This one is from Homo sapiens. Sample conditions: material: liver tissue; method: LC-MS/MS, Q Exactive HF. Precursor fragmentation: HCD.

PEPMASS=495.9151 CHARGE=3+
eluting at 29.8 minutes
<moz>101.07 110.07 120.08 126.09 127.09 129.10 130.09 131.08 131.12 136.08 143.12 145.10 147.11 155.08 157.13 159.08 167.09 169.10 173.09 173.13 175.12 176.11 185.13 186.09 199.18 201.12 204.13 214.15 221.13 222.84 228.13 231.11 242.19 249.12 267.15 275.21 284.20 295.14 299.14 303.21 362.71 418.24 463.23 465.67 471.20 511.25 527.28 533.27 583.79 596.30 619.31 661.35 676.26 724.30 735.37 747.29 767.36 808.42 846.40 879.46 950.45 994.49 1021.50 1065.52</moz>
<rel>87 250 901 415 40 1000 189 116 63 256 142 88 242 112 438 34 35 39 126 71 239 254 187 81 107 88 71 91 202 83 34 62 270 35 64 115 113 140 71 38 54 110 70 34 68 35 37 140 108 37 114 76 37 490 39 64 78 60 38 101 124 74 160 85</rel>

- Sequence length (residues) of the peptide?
  Its length is 13 residues.

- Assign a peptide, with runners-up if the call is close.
  FTATADAFKDDRK [confident]

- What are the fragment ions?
    120.08 immonium F
  129.10 y1-18
  130.09 y1-17
  147.11 y1
  221.13 a2
  231.11 b2-18
  249.12 b2
  303.21 y2
  418.24 y3
  533.27 y4
  583.79 y10^2
  619.31 y11^2
  661.35 y5
  808.42 y6
  879.46 y7
  994.49 y8
  1065.52 y9

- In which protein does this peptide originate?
  Protein disulfide-isomerase A5 (PDIA5, Q14554), residues 436 to 448.

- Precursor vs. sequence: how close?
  -1.7 ppm, based on a calculated m/z of 495.9159.